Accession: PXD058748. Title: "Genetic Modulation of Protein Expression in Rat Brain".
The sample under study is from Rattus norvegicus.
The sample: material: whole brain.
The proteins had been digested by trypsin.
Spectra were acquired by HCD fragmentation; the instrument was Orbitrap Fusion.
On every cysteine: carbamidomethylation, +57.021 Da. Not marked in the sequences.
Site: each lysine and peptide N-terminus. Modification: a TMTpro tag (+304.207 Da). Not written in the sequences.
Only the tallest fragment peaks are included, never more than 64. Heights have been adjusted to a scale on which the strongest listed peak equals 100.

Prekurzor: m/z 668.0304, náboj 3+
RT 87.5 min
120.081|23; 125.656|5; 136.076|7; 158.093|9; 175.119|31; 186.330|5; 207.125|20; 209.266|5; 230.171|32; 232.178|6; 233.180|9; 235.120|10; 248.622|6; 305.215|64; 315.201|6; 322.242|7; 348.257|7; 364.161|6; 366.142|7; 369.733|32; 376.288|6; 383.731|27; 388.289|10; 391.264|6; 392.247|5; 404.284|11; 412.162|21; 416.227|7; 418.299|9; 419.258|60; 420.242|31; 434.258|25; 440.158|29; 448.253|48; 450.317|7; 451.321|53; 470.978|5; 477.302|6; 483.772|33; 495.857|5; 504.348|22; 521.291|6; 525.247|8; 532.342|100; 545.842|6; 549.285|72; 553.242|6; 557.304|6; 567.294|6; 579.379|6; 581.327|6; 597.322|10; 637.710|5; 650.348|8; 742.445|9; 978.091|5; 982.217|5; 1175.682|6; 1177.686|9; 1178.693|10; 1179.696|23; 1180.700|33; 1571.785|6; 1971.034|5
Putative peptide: NIPHEAFM(ox)YQK
How sure: confident
Mods: oxidation on M8 | Monoisotopic mass: 2001.0639 Da | Precursor error: +2.7 ppm | Protein match: 4'-phosphopantetheine phosphatase (Pank4, Q923S8) | Protein positions: 161-171 | Taxon: Rattus norvegicus | Observed mass: 2001.069 Da | Residues whose order the peaks leave open: P3-H4
Ions assigned: 532.342 is b2+; 305.215 is whole tag; 419.258 is b1+; 451.321 is y1+; 448.253 is b5++; 483.772 is b6++; 383.731 is b4++; 120.081 is imm F; 504.348 is a2+; 742.445 is y3+; 136.076 is imm Y; 579.379 is y2+; 557.304 is b7++; 364.161 is internal PHE; 391.264 is a1+